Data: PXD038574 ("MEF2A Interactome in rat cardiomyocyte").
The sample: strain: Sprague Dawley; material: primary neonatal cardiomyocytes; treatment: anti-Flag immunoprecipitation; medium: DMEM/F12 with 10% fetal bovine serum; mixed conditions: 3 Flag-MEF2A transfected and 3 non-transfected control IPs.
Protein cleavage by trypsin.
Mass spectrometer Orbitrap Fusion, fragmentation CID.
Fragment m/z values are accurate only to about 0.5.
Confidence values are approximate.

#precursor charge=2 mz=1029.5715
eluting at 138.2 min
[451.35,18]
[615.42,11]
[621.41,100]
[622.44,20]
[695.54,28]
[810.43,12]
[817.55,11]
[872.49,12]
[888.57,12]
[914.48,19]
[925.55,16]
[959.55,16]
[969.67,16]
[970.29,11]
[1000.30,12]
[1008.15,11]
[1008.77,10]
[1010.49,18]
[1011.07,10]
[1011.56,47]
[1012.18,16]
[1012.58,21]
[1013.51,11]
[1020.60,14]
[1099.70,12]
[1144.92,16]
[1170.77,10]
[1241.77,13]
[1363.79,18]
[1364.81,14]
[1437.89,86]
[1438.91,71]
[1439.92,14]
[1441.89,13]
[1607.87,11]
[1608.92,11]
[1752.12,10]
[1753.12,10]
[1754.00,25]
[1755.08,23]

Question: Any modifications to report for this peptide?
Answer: Yes, specifically an iTRAQ 8-plex tag on the N-terminus and an iTRAQ 8-plex tag on K14.

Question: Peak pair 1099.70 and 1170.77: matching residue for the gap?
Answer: Peak-to-peak difference 71.07; matches alanine (A), residue mass 71.04.

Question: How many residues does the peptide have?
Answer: Number of residues: 14.

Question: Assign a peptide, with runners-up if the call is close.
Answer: (+304.21)-SNDPVAAAFADMLK(+304.21)
Estimated probability: 99%

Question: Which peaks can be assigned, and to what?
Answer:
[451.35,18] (y1)
[615.42,11] (unknown)
[621.41,100] (b3)
[622.44,20] (b3 isotope)
[695.54,28] (y3)
[810.43,12] (y4)
[817.55,11] (b5)
[872.49,12] (unknown)
[888.57,12] (b6)
[914.48,19] (unknown)
[925.55,16] (unknown)
[959.55,16] (b7)
[969.67,16] (unknown)
[970.29,11] (unknown)
[1000.30,12] (unknown)
[1008.15,11] (unknown)
[1008.77,10] (unknown)
[1010.49,18] (unknown)
[1011.07,10] (unknown)
[1011.56,47] (y6-17)
[1012.18,16] (unknown)
[1012.58,21] (unknown)
[1013.51,11] (unknown)
[1020.60,14] (precursor-18^2)
[1099.70,12] (y7)
[1144.92,16] (unknown)
[1170.77,10] (y8)
[1241.77,13] (y9)
[1363.79,18] (b11)
[1364.81,14] (b11 isotope)
[1437.89,86] (y11)
[1438.91,71] (y11 isotope)
[1439.92,14] (unknown)
[1441.89,13] (unknown)
[1607.87,11] (b13)
[1608.92,11] (b13 isotope)
[1752.12,10] (unknown)
[1753.12,10] (unknown)
[1754.00,25] (unknown)
[1755.08,23] (unknown)

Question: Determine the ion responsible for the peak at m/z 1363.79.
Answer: The signal at m/z 1363.79 is annotated b11: the first 11 residues (SNDPVAAAFAD), charge 1+.